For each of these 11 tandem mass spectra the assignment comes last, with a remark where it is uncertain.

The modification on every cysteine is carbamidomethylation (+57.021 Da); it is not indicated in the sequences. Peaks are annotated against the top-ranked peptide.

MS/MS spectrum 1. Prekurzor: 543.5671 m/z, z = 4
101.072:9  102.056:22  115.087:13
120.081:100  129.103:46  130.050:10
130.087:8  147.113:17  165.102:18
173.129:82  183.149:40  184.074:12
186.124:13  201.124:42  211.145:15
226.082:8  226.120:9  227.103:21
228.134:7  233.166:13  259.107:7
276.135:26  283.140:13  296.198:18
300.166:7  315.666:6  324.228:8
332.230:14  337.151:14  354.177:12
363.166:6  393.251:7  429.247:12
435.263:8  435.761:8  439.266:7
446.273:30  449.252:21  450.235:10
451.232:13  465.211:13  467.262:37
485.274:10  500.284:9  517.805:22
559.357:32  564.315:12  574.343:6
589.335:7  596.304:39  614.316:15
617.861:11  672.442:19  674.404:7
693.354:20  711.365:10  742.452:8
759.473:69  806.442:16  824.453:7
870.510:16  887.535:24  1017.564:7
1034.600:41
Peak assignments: imm(F) (120.081); internal LS-28 (173.129); y7 (759.473); y1-18 (129.103); internal LS (201.124); y9 (1034.600); internal PI-28 (183.149); b5-18 (596.304); b4-18 (467.262); y5 (559.357); y4 (446.273); internal FQ (276.135); y8 (887.535); a1 (102.056); y9^2 (517.805); internal EP (227.103); b6-18 (693.354); y6 (672.442); y1 (147.113); y8-17 (870.510); b7-18 (806.442); b5 (614.316); internal PI (211.145); y3 (332.230); internal GK (186.124); b3-18 (354.177); y4-17 (429.247); y11^2 (617.861); b4 (485.274); b6 (711.365); imm(Q) (101.072); b2-18 (226.082); y7-17 (742.452); y8-17^2 (435.761); internal PIL (324.228); y1-17 (130.087); y8-18^2 (435.263); b7 (824.453); y12^2 (674.404); internal NGK (300.166); internal LN (228.134); internal FQS (363.166); y10^2 (574.343)
Possible sequences: {"ENKLEPILSIFQSLLNGKK": 0.99}
Formula: C99H167N25O29
Precursor error: +1.4 ppm
Share of listed intensity explained: 80%
Cleavages seen: 14 of 18
Stretches of unproven order: E1-L4, G17-K18

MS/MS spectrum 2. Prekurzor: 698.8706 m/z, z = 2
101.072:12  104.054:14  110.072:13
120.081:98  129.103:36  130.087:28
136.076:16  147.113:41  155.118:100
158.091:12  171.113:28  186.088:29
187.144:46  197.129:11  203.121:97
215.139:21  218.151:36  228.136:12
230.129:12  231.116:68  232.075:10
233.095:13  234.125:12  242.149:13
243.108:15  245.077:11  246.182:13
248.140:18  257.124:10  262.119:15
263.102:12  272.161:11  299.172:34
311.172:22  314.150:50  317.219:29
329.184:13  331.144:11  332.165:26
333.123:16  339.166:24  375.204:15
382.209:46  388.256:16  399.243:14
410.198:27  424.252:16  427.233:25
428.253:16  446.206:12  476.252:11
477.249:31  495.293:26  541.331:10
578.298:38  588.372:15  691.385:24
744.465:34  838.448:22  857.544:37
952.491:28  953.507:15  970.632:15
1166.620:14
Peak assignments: imm(F) (120.081); a2 (203.121); b2 (231.116); b3-18 (314.150); internal TL-28 (187.144); y1 (147.113); y5 (578.298); y1-18 (129.103); y4 (477.249); y3 (317.219); internal AV (171.113); y8 (952.491); y1-17 (130.087); b3 (332.165); b4-18 (427.233); y6 (691.385); y7 (838.448); internal TLN-18 (311.172); internal TL (215.139); internal TCA (333.123); internal NF (262.119); internal LNF (375.204); imm(M) (104.054); y10 (1166.620); internal MT (233.095); y2 (246.182); internal TLN (329.184); internal NF-28 (234.125); internal LN (228.136); internal LTCA (446.206); internal TLNF (476.252); internal CAV (331.144); internal TL-18 (197.129); internal CA (232.075)
Possible sequences: {"VMTLNFLTCAVK": 0.99}
Formula: C62H105N15O17S2
Precursor error: +0.9 ppm
Share of listed intensity explained: 59%
Cleavages seen: 10 of 11
Stretches of unproven order: V1-M2

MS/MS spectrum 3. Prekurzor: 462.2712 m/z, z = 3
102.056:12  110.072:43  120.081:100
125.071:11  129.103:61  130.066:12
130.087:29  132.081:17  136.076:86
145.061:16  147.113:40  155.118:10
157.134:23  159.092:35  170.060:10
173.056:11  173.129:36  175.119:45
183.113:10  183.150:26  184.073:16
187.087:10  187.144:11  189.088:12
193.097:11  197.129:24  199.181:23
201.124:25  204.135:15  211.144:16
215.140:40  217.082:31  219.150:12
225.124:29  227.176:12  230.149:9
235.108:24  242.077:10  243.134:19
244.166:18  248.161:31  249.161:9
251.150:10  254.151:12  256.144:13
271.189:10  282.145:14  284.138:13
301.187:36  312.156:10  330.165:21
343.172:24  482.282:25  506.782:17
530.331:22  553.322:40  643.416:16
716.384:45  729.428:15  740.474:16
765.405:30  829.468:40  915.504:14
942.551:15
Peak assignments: imm(Y) (136.076); y1 (175.119); y6 (716.384); imm(H) (110.072); y5 (553.322); y7 (829.468); a2 (173.129); b2 (201.124); y4 (482.282); b3 (330.165); y8 (942.551); imm(E) (102.056); b2-18 (183.113); b3-18 (312.156)
Possible sequences: {"LSEIILYAGHLR": 0.99}
Formula: C64H105N17O17
Precursor error: +3.1 ppm
Share of listed intensity explained: 30%
Cleavages seen: 8 of 11
Stretches of unproven order: L1-S2, G9-L11

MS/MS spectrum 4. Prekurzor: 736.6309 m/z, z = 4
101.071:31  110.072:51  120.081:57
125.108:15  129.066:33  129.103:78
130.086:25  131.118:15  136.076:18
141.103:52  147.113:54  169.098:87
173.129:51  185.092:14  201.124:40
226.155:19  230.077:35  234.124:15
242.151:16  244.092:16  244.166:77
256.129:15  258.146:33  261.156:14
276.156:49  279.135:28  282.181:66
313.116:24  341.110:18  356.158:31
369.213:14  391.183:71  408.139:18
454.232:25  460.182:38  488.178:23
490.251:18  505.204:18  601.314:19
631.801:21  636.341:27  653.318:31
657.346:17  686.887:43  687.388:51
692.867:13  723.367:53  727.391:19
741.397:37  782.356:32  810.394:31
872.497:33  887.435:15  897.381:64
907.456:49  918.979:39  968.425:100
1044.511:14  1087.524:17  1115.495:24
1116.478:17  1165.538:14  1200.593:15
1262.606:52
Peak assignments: y1-18 (129.103); y2 (244.166); internal PAL (282.181); imm(F) (120.081); y1 (147.113); y7 (723.367); y13 (1262.606); imm(H) (110.072); a2 (173.129); y9 (907.456); b2 (201.124); internal PGSN (356.158); imm(Q) (101.071); y8 (810.394); y6 (636.341); y9^2 (454.232); y1-17 (130.086); y13^2 (631.801); y2-18 (226.155); internal SPA (256.129); b4 (369.213); y12 (1165.538)
Possible sequences: {"LSPALIAEHGKDIQHAPGSNPSSGFSTPK": 0.90}
Formula: C129H203N37O42
Precursor error: +2.0 ppm
Share of listed intensity explained: 41%
Cleavages seen: 10 of 28
Stretches of unproven order: L1-S2, P3-A4, L5-A16, G18-N20, G24-T27

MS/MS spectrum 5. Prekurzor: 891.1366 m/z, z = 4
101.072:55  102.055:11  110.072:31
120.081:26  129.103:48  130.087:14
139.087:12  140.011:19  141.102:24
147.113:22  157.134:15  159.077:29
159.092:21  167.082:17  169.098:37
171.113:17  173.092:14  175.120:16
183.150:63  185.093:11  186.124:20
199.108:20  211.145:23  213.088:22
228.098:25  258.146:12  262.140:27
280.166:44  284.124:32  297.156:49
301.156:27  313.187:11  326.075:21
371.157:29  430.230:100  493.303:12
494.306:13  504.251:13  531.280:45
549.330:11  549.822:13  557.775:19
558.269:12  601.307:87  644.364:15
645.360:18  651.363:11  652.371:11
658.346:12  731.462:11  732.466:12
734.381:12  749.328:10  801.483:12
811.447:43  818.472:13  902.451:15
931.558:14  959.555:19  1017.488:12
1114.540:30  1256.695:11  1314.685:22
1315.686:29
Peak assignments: imm(Q) (101.072); y1-18 (129.103); imm(H) (110.072); y10 (1114.540); y1 (147.113); y10^2 (557.775); y1-17 (130.087); a2 (173.092); y2-18 (258.146); y9 (1017.488); imm(E) (102.055)
Possible sequences: {"AEKKDDDDS(+79.97)ESADEVPVHESLAPDAAQNEIEK": 0.25, "AEKKDDDDSES(+79.97)ADEVPVHESLAPDAAQNEIEK": 0.20, "AEKKDDDDSESADEVPVHES(+79.97)LAPDAAQNEIEK": 0.15}
Positional isomers that this scan does not fully resolve.

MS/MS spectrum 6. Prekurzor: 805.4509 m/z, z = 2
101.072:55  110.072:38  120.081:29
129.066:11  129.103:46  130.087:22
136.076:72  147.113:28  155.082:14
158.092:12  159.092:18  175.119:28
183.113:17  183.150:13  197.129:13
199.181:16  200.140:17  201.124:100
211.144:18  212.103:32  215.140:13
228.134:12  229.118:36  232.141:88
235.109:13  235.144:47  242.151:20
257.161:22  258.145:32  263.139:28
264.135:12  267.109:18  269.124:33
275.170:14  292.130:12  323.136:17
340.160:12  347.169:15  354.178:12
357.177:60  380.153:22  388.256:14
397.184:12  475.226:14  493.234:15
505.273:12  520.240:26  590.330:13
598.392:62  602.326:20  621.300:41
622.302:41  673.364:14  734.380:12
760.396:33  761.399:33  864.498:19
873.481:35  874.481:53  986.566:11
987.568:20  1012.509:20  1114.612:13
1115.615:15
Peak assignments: a2 (201.124); imm(Y) (136.076); y5 (598.392); b3 (357.177); imm(Q) (101.072); y1-18 (129.103); imm(H) (110.072); b2 (229.118); y2-17 (258.145); y1 (147.113); b4 (520.240); y1-17 (130.087); y2-18 (257.161); b8 (1012.509); y7 (864.498); y2 (275.170); y3 (388.256)
Possible sequences: {"DIQYLLHEPLLQK": 0.99}
Formula: C75H120N18O21
Precursor error: -0.2 ppm
Share of listed intensity explained: 40%
Cleavages seen: 8 of 12
Stretches of unproven order: D1-I2, H7-E8, P9-L10

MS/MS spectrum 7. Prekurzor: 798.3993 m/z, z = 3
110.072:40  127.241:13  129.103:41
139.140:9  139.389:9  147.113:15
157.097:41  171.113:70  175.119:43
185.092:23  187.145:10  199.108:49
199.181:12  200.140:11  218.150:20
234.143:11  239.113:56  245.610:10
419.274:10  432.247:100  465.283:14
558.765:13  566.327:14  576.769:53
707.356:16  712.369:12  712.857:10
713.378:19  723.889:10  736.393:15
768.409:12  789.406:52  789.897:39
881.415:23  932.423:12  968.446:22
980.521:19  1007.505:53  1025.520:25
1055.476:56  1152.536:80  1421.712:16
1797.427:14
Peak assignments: y4 (432.247); y12 (1152.536); internal TP-28 (171.113); internal TH (239.113); y11 (1055.476); y12^2 (576.769); internal TP (199.108); y1-18 (129.103); internal PS-28 (157.097); imm(H) (110.072); b10-18 (1025.520); internal PS (185.092); y9 (881.415); y10 (968.446); b14^2 (713.378); y7 (707.356); y1 (147.113); b7-18 (736.393); b5 (566.327); b4 (465.283); a2 (199.181); y2 (234.143)
Possible sequences: {"LITHTSTSTTPTPSSSSSSTPTSK": 0.90}
Formula: C98H165N27O42
Precursor error: +6.5 ppm
Share of listed intensity explained: 67%
Cleavages seen: 10 of 23
Stretches of unproven order: L1-H4, S6-T12, S18-T20, P21-T22

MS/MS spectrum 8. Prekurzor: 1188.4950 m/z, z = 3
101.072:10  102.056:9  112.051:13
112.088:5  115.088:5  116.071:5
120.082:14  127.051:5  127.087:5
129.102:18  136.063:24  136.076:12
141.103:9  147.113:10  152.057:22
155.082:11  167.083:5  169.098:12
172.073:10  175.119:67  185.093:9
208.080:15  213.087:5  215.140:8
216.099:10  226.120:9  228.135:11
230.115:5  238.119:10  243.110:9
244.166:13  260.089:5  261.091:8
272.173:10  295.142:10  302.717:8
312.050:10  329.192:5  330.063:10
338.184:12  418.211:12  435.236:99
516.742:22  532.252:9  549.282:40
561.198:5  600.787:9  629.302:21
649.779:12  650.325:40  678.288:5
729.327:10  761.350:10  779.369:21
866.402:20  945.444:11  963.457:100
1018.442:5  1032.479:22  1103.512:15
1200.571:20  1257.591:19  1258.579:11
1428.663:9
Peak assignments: y8 (963.457); y3 (435.236); y1 (175.119); y5 (650.325); y4 (549.282); y9-98 (1032.479); y9-98^2 (516.742); y6 (779.369); y12-98^2 (629.302); y11-98 (1200.571); y7 (866.402); y12-98 (1257.591); y10-98 (1103.512); imm(F) (120.082); internal PA (169.098); y3-17 (418.211); y2 (338.184); imm(Y) (136.076); y11^2 (649.779); internal LN (228.135); y8-18 (945.444); internal GP (155.082); b2 (172.073); imm(Q) (101.072); internal QS (216.099); y6-18 (761.350); internal GPA (226.120); internal NQ (243.110); y14-98 (1428.663); y4-17 (532.252); imm(E) (102.056); internal PS (185.093); y11-98^2 (600.787); internal PA-28 (141.103); y12^2 (678.288); internal SGD (260.089); b6-17 (561.198); imm(R-17) (112.088); internal PS-18 (167.083); internal GP-28 (127.087)
Possible sequences: {"GNSGDFGM(+15.99)SALNLGNNQSEQGNGPAS(+79.97)PSETNPYR": 0.90}
Formula: C141H216N45O60PS
Precursor error: -1.7 ppm
Share of listed intensity explained: 75%
Cleavages seen: 11 of 33
Stretches of unproven order: G1-N2, S3-N22, P24-S26

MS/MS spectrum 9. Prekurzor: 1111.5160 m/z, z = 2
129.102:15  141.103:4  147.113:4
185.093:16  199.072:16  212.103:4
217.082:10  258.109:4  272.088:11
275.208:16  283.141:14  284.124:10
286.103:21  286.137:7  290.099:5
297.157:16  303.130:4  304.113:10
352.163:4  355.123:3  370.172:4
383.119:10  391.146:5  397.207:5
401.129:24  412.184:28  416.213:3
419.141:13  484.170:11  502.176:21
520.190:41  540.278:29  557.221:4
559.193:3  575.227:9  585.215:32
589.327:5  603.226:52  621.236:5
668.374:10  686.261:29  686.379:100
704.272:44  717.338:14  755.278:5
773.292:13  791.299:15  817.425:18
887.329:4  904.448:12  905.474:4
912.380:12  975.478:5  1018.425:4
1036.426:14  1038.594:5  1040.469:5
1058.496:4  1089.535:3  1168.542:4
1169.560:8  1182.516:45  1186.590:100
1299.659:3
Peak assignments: y11 (1186.590); y6 (686.379); b6-18 (603.226); b7-18 (704.272); b5 (520.190); internal PAQDK (540.278); internal PAQD (412.184); b4-18 (401.129); b5-18 (502.176); b3-18 (286.103); y7 (817.425); b2-18 (199.072); y2 (275.208); internal PAQ (297.157); b8-18 (791.299); y1-18 (129.102); internal PNA (283.141); b4 (419.141); y8 (904.448); internal SSD-18 (272.088); y6-18 (668.374); b3 (304.113); b2 (217.082); y11-17 (1169.560); y5 (589.327); internal SSD (290.099); a4 (391.146); y9 (975.478); b6 (621.236); internal PNAS (370.172); y1 (147.113); internal PN (212.103); internal TSN (303.130); b10-18 (1018.425); y12 (1299.659); internal TSNI (416.213); y10 (1089.535)
Possible sequences: {"(+42.01)-SSSDTTTSNIPNASMPAQDKK": 0.99}
Formula: C89H148N26O38S
Precursor error: +0.3 ppm
Share of listed intensity explained: 72%
Cleavages seen: 15 of 20
Stretches of unproven order: S1-S2, T7-N9, A17-D19

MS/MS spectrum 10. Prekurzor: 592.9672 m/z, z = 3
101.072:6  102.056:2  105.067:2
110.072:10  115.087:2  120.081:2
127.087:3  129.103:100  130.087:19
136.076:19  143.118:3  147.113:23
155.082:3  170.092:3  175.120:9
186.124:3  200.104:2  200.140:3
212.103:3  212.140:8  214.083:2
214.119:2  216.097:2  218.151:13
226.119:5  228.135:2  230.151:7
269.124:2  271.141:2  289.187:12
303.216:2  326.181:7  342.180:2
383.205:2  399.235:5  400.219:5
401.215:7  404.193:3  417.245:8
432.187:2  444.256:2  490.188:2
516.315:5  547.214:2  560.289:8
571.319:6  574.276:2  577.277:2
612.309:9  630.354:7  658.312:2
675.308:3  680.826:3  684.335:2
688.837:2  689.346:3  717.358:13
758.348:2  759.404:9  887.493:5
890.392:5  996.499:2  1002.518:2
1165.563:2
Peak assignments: y1-18 (129.103); y1 (147.113); y1-17 (130.087); imm(Y) (136.076); y13^2 (717.358); y2 (218.151); y3 (289.187); y7 (759.404); b7 (612.309); y4 (417.245); internal TK-18 (212.140); y6 (630.354); internal TK (230.151); b5 (401.215); b4-18 (326.181); imm(Q) (101.072); b9 (890.392); y5 (516.315); y4-18 (399.235); y4-17 (400.219); y8 (887.493); b13^2 (680.826); internal PN (212.103); internal GP (155.082); internal KG (186.124); y2-18 (200.140); internal GP-28 (127.087); y9 (1002.518); y12^2 (688.837); internal GPN (269.124); b11^2 (574.276); internal QA (200.104); imm(E) (102.056); internal NV (214.119); b5-18 (383.205); internal QAA (271.141); internal VQ (228.135); internal GPNY (432.187); y10 (1165.563); b8-17 (758.348); b3 (216.097); y8^2 (444.256)
Possible sequences: {"GGTKGPNYDKENVQAAK": 0.99}
Formula: C75H121N23O27
Precursor error: -0.3 ppm
Share of listed intensity explained: 82%
Cleavages seen: 13 of 16
Stretches of unproven order: G1-T3, P6-N7

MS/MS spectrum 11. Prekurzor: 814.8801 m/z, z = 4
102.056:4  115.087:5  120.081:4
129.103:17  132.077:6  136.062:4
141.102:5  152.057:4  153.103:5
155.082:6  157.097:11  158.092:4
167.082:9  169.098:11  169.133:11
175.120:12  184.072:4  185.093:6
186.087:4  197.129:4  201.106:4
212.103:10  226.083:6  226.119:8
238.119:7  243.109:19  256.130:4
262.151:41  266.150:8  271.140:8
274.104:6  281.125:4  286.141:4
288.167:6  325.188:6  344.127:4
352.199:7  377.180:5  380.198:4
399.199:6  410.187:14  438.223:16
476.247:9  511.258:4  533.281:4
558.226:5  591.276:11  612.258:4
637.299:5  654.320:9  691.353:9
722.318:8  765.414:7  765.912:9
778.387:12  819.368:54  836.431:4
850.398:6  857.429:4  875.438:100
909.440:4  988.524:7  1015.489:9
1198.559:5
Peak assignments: y7 (819.368); y2 (262.151); a2 (129.103); y7^2 (410.187); y1 (175.120); b2 (157.097); y5 (591.276); y9 (1015.489); b7 (654.320); y4 (476.247); b3 (271.140); y6 (722.318); internal PSA-18 (238.119); b4 (399.199); internal PNL (325.188); internal SGE (274.104); y11-98 (1198.559); y3 (377.180); internal PMDVD (558.226); b7-17 (637.299); b10 (909.440); internal PSA (256.130); y1-17 (158.092); internal GEV (286.141); imm(E) (102.056); internal PMD (344.127)
Possible sequences: {"GVNQPSAPSAPNLANASGEVVNS(+79.97)PVPMDVDSR": 0.85}
Formula: C132H215N40O52PS
Precursor error: +1.4 ppm
Share of listed intensity explained: 43%
Cleavages seen: 13 of 31
Stretches of unproven order: G1-V2, P5-A7, P8-A10, P11-S23, P24-V25

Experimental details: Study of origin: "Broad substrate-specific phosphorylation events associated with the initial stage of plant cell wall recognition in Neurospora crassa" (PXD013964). The origin of the sample is Neurospora crassa. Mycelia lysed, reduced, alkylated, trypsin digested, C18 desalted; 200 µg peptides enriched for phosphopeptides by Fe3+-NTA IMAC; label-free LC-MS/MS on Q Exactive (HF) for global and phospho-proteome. Digestion was done with trypsin.